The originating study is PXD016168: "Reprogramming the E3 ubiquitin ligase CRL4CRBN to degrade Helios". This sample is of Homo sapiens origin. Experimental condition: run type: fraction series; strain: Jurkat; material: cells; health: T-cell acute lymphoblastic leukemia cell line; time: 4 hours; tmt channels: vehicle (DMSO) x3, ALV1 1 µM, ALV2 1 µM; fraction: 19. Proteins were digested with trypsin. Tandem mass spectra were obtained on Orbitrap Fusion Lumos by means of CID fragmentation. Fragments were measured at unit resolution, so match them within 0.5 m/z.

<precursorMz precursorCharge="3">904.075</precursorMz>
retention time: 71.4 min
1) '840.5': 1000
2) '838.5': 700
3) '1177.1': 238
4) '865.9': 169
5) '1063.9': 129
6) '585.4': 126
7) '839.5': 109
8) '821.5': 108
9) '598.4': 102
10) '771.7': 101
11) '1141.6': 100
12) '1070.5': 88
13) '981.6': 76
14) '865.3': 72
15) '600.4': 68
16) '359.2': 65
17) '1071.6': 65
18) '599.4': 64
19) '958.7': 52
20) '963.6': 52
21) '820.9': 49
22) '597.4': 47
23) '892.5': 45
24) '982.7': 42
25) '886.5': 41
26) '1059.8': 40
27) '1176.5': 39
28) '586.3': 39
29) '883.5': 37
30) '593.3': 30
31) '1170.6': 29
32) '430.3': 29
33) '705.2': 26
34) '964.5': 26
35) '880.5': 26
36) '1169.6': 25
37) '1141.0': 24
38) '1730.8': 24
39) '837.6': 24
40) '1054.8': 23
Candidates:
- (tmt)-HFAPPTTPC(cam)STDVC(cam)DSDYAPSR (confidence 0.90)
PTMs: a TMT 6/10/11-plex tag on the N-terminus, carbamidomethylation on C9 and carbamidomethylation on C14 | Molecular formula: C112[13C]4H173N30[15N]O40S2 | Share of listed intensity explained: 29% | Bonds covered: 9 of 21 | From protein: Low-density lipoprotein receptor-related protein 6 (LRP6, O75581)
Assigned peaks: 359.2 [y3 +PSR]; 430.3 [y4 +A]; 593.3 [y5 +Y]; 1070.5 [y9]; 1169.6 [y10 +V]; 865.3 [y15++]; 1063.9 [y19++]; 585.4 [b3 +(tmt)-HFA]; 880.5 [b6 +PPT]; 981.6 [b7 +T]; 771.7 [b12++]; 820.9 [b13++ +V]; 958.7 [b15++ +C(cam)D]; 1059.8 [b17++ +SD]; 1141.0 [b18++ +Y]; 1176.5 [b19++ +A]; 963.6 [b7-H2O]; 586.3 [b3 iso1]; 964.5 [b7-H2O iso1]; 982.7 [b7 iso1]; 1071.6 [y9 iso1]